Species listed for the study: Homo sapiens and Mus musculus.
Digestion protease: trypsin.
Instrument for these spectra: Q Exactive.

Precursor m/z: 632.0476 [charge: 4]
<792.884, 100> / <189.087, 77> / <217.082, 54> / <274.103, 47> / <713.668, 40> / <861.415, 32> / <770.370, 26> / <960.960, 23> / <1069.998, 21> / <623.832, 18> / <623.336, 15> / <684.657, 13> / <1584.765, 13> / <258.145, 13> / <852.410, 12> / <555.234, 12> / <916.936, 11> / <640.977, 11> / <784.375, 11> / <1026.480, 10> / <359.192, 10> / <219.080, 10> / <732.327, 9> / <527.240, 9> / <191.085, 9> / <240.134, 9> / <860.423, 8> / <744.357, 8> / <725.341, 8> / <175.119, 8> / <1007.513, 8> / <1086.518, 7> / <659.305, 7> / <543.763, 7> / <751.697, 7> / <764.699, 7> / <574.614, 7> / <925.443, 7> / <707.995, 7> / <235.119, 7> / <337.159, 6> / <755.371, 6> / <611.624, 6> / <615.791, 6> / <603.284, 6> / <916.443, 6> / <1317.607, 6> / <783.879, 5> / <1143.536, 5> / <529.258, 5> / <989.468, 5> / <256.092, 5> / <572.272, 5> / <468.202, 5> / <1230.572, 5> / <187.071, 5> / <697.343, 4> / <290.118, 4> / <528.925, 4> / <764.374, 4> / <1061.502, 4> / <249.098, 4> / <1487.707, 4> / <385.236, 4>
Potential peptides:
- SEGLSMAQHPGLSSGPEKERQNEG (prob. 99%)
Modifications: none
Chemical formula: C102H165N33O40S
Mass error: +0.0 ppm
Share of listed intensity explained: 83%
Protein: rRNA methyltransferase 1, mitochondrial (MRM1, Q6IN84)
Position in protein: 330-353
Taxon: Homo sapiens
Order taken from the database: S1-E2, G11-L12, R20-G24
Peak annotations:
mz,ion
792.88,y(15)++
189.09,a(2)
217.08,b(2)
274.10,b(3)
713.67,y(20)+++
861.42,y(16)++
770.37,y(22)+++
960.96,y(18)++
1070.00,y(20)++
684.66,y(19)+++
1584.77,y(15)
258.15,internal EK
852.41,y(16)-H2O++
916.94,y(17)-NH3++
640.98,y(18)+++
784.38,y(15)-NH3++
1026.48,y(19)++
219.08,internal SM
732.33,y(6)
191.09,internal SM-CO
240.13,internal EK-H2O
860.42,y(7)
744.36,y(14)++
1086.52,y(9)
659.31,y(12)++
543.76,y(9)++
574.61,y(16)+++
925.44,y(17)++
235.12,internal HP
337.16,internal AQH
615.79,y(11)++
603.28,y(5)
916.44,y(17)-H2O++
1317.61,y(12)
783.88,y(15)-H2O++
1143.54,y(10)
529.26,y(15)+++ isotope
989.47,y(8)
256.09,b(3)-H2O
572.27,y(10)++
468.20,internal MAQH
1230.57,y(11)
187.07,y(2)-H2O
290.12,internal SMA
528.93,y(15)+++
1487.71,y(14)